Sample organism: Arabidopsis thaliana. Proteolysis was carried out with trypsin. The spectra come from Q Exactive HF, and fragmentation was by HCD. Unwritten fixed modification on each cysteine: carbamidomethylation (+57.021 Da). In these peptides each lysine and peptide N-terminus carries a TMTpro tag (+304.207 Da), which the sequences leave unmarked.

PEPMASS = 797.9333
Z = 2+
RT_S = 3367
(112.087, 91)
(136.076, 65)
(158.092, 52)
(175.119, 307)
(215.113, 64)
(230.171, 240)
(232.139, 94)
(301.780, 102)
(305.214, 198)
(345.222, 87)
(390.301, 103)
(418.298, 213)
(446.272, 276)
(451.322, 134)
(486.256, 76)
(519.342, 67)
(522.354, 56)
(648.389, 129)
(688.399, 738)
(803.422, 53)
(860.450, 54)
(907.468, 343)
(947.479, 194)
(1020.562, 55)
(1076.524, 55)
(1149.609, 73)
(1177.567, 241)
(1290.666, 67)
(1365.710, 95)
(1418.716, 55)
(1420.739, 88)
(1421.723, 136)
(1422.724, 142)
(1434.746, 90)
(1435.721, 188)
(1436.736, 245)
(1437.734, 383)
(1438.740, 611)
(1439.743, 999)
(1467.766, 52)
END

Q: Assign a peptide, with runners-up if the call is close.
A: LTESGDIETIGR (high, 99%)

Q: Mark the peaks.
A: 175.119 = y1, 232.139 = y2, 345.222 = y3, 446.272 = y4, 688.399 = y6, 803.422 = y7, 860.450 = y8, 947.479 = y9, 1076.524 = y10, 1177.567 = y11, 418.298 = b1, 519.342 = b2, 648.389 = b3, 907.468 = b6, 1020.562 = b7, 1149.609 = b8, 1420.739 = b11, 158.092 = y1-NH3, 215.113 = y2-NH3, 390.301 = a1, 112.087 = imm R-NH3, 305.214 = whole tag

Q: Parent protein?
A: Probable carotenoid cleavage dioxygenase 4, chloroplastic (CCD4, O49675), residues 262 to 273; number of other genes with the same peptide: 5.

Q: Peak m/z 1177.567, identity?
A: m/z 1177.567 is y11: the last 11 residues (TESGDIETIGR), charge 1+.